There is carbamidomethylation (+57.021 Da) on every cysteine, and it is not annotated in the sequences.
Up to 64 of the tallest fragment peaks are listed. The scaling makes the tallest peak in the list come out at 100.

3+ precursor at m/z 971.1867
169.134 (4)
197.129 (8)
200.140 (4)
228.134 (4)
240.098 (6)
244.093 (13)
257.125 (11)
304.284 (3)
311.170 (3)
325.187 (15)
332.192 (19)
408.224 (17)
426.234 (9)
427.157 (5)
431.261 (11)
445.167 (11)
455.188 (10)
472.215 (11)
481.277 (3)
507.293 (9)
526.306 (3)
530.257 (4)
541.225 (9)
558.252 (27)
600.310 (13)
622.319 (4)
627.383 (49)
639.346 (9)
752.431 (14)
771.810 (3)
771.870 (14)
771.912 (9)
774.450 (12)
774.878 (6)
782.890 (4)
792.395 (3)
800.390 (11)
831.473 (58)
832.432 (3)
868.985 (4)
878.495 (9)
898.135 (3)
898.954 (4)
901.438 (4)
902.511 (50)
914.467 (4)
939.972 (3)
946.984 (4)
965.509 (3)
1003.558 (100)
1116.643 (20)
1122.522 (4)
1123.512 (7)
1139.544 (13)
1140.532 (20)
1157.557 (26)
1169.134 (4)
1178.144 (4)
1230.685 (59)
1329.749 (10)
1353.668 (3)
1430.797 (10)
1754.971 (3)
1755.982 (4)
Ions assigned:
332.192 → y3
431.261 → y4
627.383 → y6
774.450 → y7
831.473 → y8
902.511 → y9
1003.558 → y10
1116.643 → y11
1230.685 → y12
1329.749 → y13
1430.797 → y14
1754.971 → y17
472.215 → b4
1157.557 → b10
1353.668 → b12
868.985 → y17-18(2+)
455.188 → b4-17
1139.544 → b10-18
1140.532 → b10-17
782.890 → b14-18(2+)
832.432 → b15-18(2+)
965.509 → prec-17(3+)
169.134 → internal PV-28
197.129 → internal PV
200.140 → internal NI-28
228.134 → internal NI
244.093 → internal NE
325.187 → internal PVQ
426.234 → internal PVQT
445.167 → internal NESN
481.277 → internal PVVGQ
639.346 → internal PVQTVN
1755.982 → y17 iso1
Best match: (+43.01)-NQ(+0.98)GKNESNIKPVQTVNITAGFPVVGQK, very low, 35%; (+43.01)-N(+0.98)QGKNESNIKPVQTVNITAGFPVVGQK, very low, 30%; N(+0.98)QGK(+43.01)NESNIKPVQTVNITAGFPVVGQK, very low, 30%
Protein: Breast cancer type 1 susceptibility protein (BRCA1, P38398)
Position in protein: 909-935
Organism: Homo sapiens

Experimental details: Sample from Homo sapiens. U2OS cells expressing lysine-deficient SUMO (K0-SUMO); SUMO-conjugated proteins purified, digested with Lys-C, SUMO-modified peptides enriched, measured unfractionated and in fractions F0-F6 on a Q Exactive HF. Sample conditions: strain: U2OS; material: cells; extract: SUMO-modified peptides enriched; method: Q Exactive HF, fractionated; fraction: fraction 5. Peptides were fragmented with HCD.